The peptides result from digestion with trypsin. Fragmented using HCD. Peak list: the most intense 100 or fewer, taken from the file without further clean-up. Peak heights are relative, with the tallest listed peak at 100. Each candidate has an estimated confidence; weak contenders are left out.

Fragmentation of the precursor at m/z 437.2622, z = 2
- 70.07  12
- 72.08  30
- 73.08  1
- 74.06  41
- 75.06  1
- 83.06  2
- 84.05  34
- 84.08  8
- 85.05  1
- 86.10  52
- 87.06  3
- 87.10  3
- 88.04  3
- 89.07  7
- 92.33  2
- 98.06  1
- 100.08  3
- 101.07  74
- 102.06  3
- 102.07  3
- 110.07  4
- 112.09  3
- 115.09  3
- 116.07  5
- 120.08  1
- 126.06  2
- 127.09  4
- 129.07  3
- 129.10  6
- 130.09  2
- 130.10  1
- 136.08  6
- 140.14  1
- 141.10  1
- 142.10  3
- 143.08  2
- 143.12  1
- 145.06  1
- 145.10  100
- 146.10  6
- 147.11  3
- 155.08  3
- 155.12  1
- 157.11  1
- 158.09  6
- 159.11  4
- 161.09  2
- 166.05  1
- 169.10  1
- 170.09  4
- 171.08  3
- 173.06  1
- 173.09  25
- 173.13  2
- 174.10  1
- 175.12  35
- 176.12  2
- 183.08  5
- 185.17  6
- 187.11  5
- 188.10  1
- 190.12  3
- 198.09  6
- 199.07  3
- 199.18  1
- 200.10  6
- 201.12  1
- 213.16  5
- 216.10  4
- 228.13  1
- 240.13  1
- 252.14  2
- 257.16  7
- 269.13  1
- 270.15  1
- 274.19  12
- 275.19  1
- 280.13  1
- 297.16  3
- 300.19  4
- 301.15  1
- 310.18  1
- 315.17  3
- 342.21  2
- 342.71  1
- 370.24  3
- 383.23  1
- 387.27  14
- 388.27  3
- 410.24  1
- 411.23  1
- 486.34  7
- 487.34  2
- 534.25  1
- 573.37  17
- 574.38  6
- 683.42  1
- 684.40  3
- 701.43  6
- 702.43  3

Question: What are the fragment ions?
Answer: 175.12 is y1+ +R, 274.19 is y2+ +V, 387.27 is y3+ +L, 486.34 is y4+ +V, 573.37 is y5+ +S, 701.43 is y6+ +Q, 173.09 is b2+ +TA, 301.15 is b3+ +Q, 157.11 is y1-H2O+, 158.09 is y1-NH3+, 257.16 is y2-NH3+, 370.24 is y3-NH3+, 683.42 is y6-H2O+, 684.40 is y6-NH3+, 342.21 is y6-H2O++, 155.08 is b2-H2O+, 74.06 is a1+, 145.10 is a2+, 159.11 is internal SV-CO, 169.10 is internal SV-H2O, 185.17 is internal VL-CO, 187.11 is internal SV, 188.10 is internal QS-CO, 198.09 is internal QS-H2O, 200.10 is internal AQ, 213.16 is internal VL, 216.10 is internal QS, 297.16 is internal QSV-H2O, 300.19 is internal SVL, 315.17 is internal QSV, 72.08 is imm(V), 84.05 is imm(Q-NH3), 86.10 is imm(L/I), 101.07 is imm(Q), 112.09 is imm(R-NH3), 73.08 is imm(V) M+1, 75.06 is a1+ M+1, 85.05 is imm(Q-NH3) M+1, 87.10 is imm(L/I) M+1, 102.07 is imm(Q) M+1, 146.10 is a2+ M+1, 174.10 is b2+ M+1, 176.12 is y1+ M+1, 275.19 is y2+ M+1, 342.71 is y6-H2O++ M+1, 388.27 is y3+ M+1, 487.34 is y4+ M+1, 574.38 is y5+ M+1, 702.43 is y6+ M+1

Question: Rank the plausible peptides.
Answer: TAQSVLVR
Chance of being right: 99%

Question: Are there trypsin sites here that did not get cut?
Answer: No missed sites.

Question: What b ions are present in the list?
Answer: b2 and b3.

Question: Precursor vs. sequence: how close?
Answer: m/z calculated: 437.2613. Resulting error: +2.2 ppm.